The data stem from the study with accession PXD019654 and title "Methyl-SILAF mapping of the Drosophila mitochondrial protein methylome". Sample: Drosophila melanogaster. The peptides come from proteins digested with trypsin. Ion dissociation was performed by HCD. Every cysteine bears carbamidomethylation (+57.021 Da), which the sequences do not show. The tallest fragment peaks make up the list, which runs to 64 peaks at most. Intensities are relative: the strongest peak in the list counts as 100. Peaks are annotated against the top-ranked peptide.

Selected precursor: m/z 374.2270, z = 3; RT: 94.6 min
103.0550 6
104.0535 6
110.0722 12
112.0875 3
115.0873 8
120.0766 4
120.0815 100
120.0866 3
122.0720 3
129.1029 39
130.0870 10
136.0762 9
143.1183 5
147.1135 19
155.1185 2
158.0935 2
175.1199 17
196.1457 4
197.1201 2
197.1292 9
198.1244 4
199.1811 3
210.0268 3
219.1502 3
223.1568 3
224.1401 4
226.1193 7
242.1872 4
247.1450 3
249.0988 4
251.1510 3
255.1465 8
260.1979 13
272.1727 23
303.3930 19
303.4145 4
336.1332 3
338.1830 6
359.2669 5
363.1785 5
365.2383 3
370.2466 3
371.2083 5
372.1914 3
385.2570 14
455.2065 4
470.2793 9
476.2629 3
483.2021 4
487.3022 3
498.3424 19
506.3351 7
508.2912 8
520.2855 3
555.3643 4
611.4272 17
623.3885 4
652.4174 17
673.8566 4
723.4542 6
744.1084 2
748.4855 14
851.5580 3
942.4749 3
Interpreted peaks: imm. H at 110.0722 | imm. R-NH3 at 112.0875 | imm. F at 120.0815 | y1-NH3 at 158.0935 | y1 at 175.1199 | internal PQ-CO at 198.1244 | internal HL-CO at 223.1568 | internal PQ at 226.1193 | internal HL at 251.1510 | y2-NH3 at 255.1465 | y2 at 272.1727 | internal PQH at 363.1785 | y3 at 385.2570 | internal PQHL at 476.2629 | y8^2+ at 487.3022 | y4 at 498.3424 | y5 at 611.4272 | y6 at 748.4855
Interpretation: FPQHLLLPR, very strong, 99%
Molecular formula: C54H85N15O11
Calculated mass: 1119.6553 Da
Error: +3.4 ppm
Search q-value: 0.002
Observed mass: 1119.659 Da
Residues whose order the peaks leave open: P2-Q3